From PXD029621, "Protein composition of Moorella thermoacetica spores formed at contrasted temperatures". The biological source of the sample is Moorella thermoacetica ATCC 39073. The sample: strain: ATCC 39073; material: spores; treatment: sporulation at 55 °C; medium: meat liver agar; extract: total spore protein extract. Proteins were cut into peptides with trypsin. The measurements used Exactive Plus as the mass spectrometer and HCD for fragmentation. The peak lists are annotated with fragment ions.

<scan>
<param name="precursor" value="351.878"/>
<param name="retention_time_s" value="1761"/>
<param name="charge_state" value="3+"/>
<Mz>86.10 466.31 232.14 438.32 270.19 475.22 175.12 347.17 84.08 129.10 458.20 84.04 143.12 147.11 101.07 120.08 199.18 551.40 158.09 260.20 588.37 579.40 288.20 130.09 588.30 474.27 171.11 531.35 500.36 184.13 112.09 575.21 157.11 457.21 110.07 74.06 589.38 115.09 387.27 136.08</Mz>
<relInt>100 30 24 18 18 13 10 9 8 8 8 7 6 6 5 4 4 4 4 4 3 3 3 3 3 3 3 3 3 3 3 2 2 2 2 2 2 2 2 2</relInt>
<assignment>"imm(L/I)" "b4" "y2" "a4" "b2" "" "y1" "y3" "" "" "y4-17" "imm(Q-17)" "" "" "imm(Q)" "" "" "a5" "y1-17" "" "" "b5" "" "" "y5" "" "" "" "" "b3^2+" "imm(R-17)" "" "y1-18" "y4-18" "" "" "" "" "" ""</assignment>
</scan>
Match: RLPVIQDGR
ID confidence: 0.50
Competing matches: RLPVLQDGR, 0.50
I/L variants: identical fragment masses.